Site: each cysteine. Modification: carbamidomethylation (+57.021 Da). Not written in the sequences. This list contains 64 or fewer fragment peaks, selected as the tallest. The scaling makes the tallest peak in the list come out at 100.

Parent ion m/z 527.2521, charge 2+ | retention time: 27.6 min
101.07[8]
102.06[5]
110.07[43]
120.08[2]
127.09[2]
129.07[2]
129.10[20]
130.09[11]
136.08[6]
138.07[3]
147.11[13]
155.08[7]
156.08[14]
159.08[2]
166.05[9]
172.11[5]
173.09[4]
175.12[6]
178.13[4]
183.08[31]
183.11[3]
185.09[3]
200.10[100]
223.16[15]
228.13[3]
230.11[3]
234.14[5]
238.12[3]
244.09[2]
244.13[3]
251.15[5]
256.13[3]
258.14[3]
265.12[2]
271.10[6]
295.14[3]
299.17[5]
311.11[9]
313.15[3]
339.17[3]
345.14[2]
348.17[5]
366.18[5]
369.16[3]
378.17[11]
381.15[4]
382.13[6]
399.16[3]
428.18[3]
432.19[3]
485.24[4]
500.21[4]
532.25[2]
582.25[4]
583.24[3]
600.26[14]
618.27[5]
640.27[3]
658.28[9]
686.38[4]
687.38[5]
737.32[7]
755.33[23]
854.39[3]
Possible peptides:
1. AQVPGTTQDH: firm, 99%
Mods: none
Explained intensity: 66%
Cleavages seen: 7 of 9
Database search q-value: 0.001
Observed mass: 1052.490 Da
Peptide ends: one end was not made by the enzyme
Stretches of unproven order: A1-Q2, G5-T6
Fragment matches: [(101.07, "imm Q"), (110.07, "imm H"), (127.09, "int PG-CO"), (138.07, "y1-H2O+"), (155.08, "int PG"), (156.08, "y1+"), (159.08, "int GT"), (172.11, "a2+"), (183.08, "b2-NH3+"), (200.10, "b2+"), (228.13, "int QV"), (230.11, "int TQ"), (238.12, "int PGT-H2O"), (244.09, "int QD"), (256.13, "int PGT"), (271.10, "y2+"), (299.17, "b3+"), (369.16, "y7-H2O++"), (378.17, "y7++"), (381.15, "y3-H2O+"), (382.13, "y3-NH3+"), (399.16, "y3+"), (485.24, "int PGTTQ"), (500.21, "y4+"), (583.24, "y5-H2O+"), (600.26, "int PGTTQD"), (640.27, "y6-H2O+"), (658.28, "y6+"), (737.32, "y7-H2O+"), (755.33, "y7+"), (854.39, "y8+")]

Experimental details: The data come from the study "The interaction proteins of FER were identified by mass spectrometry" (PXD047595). The sample material stems from Arabidopsis thaliana. Sample conditions: genotype: FER-GFP transgenic; treatment: FER-GFP pull-down. The proteins were cleaved with trypsin. Fragmentation: HCD; instrument: Q Exactive Plus.